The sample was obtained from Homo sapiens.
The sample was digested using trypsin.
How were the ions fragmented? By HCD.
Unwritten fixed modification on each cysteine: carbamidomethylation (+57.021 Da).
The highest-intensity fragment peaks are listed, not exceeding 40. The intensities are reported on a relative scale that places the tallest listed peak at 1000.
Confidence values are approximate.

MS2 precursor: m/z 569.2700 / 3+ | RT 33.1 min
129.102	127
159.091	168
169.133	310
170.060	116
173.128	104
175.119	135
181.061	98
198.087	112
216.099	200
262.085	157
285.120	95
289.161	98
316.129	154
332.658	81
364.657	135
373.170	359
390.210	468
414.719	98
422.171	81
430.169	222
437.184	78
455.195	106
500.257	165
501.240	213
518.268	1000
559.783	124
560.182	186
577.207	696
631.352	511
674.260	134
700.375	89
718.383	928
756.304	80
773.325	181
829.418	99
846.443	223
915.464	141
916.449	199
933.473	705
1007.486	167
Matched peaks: y4 = 518.268, y6 = 718.383, y8 = 933.473, b4 = 577.207, y5 = 631.352, y3 = 390.210, y7 = 846.443, b3 = 430.169, y4-NH3 = 501.240, int SQ = 216.099, y8-NH3 = 916.449, b4-NH3 = 560.182, b6 = 773.325, imm(W) = 159.091, y4-H2O = 500.257, int NM[Oxidation] = 262.085, b2 = 316.129, y8-H2O = 915.464, y1 = 175.119, b5 = 674.260, int SQ-H2O = 198.087, y7-NH3 = 829.418, y2 = 289.161, y7-H2O(2+) = 414.719, y6-H2O = 700.375, b6-NH3 = 756.304
Proposed sequence: WENM[Oxidation]PVSQSLQTNR
Confidence: confident
Mods: oxidation on M4
Chemical formula: C71H112N22O25S
Error: -0.5 ppm
Matched intensity: 79%
Bonds covered: 12 of 13
Protein match: Vacuolar protein-sorting-associated protein 36 (VPS36, Q86VN1)
Neutral mass: 1704.788 Da
Order not fixed by the main ion series: W1-E2